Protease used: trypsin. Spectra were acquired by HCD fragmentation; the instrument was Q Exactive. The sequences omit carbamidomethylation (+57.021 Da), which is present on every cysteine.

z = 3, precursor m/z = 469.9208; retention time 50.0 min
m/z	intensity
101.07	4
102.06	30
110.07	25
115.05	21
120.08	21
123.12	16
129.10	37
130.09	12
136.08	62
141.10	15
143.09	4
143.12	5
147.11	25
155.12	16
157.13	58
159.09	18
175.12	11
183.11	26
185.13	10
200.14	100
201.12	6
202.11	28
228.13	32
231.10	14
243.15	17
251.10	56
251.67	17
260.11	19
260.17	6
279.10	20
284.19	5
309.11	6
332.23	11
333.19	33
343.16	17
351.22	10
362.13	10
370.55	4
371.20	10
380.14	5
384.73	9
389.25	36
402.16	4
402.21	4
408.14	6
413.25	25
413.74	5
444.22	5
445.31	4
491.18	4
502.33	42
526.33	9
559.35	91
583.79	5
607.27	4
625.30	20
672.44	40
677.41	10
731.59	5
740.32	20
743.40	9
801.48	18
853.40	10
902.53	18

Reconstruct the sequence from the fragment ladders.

The 3+ precursor ion, m/z 469.9208, has neutral mass 1406.741 Da.

y ladder, starting at 19.018 for water plus a proton, read from the C-terminus:
y1 147.11: +128.09 = K
y? 389.25: +242.14 = a gap, perhaps E + L/I, or K + N
y? 502.33: +113.08 = L/I
y? 559.35: +57.02 = G
y? 672.44: +113.09 = L/I
y? 801.48: +129.04 = E
y? 902.53: +101.05 = T
From the end of the y ladder to the whole peptide (MH+): 505.22 = unidentified residues

We read the b series from the N-terminus, starting from a proton (1.007):
b2 228.13: +227.12 = a gap, perhaps A + R, or L/I + N, or Q + V
b3 343.16: +115.03 = D
b5 607.27: +264.11 = a gap, perhaps T + Y

b 343.16 plus y 902.53 differs from the neutral mass plus two protons by 163.07 = Y

Result: [227.12 Da]DYTELGL[242.14 Da]K, incomplete where a mass is shown. L is written for L/I.

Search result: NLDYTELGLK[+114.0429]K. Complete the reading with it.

227.12 = NL (calculated 227.127)
242.14 = K[+114.0429] (calculated 242.138)
The whole peptide comes to 1406.741 Da, against 1406.741 measured.

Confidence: 0.99
Ions assigned: 102.06 [immonium E] | 129.10 [y1-H2O] | 130.09 [y1-NH3] | 136.08 [immonium Y] | 147.11 [y1] | 200.14 [a2] | 228.13 [b2] | 231.10 [internal TE] | 251.10 [internal DY-CO] | 251.67 [y3 2+] | 279.10 [internal DY] | 343.16 [b3] | 362.13 [internal DYT-H2O] | 380.14 [internal DYT] | 389.25 [y2] | 413.25 [internal GLK[+114.0429]] | 502.33 [y3] | 526.33 [internal LGLK[+114.0429]] | 559.35 [y4] | 607.27 [b5] | 672.44 [y5] | 801.48 [y6] | 902.53 [y7]